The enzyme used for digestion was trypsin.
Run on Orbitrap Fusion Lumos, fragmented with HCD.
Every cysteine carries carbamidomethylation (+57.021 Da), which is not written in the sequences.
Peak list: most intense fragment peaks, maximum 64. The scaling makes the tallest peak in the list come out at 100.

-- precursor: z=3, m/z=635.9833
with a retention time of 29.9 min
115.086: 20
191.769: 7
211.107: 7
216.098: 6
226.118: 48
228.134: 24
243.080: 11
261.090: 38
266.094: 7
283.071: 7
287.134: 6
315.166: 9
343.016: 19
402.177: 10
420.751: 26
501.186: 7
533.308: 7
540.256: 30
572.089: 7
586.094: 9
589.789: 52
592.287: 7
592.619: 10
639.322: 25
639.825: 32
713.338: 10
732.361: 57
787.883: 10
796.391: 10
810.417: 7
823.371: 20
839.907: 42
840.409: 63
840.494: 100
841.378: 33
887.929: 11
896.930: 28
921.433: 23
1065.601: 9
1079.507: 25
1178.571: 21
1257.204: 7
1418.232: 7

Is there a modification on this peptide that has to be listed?
No.

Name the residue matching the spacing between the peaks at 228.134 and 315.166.
Gap of 87.032 observed, consistent with residue mass 87.032 for serine (S).

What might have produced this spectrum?
INSQWVVSAAHCYKSR
Reliability: almost certain

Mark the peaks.
b2-17 (211.11), SQ internal (216.10), b2 (228.13), b3 (315.17), SQW internal (402.18), y9^2+ (540.26), y10^2+ (589.79), y11^2+ (639.32), y11^2+ isotope (639.83), y5 (713.34), y12^2+ (732.36), y13-17^2+ (787.88), y13^2+ (796.39), b7-17 (810.42), y14^2+ (839.91), y14^2+ isotope (840.41), y15-18^2+ (887.93), y15^2+ (896.93), y7 (921.43), y9 (1079.51), y10 (1178.57)

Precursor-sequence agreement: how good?
The calculated m/z equals 635.9845; accordingly, the error equals -1.8 ppm.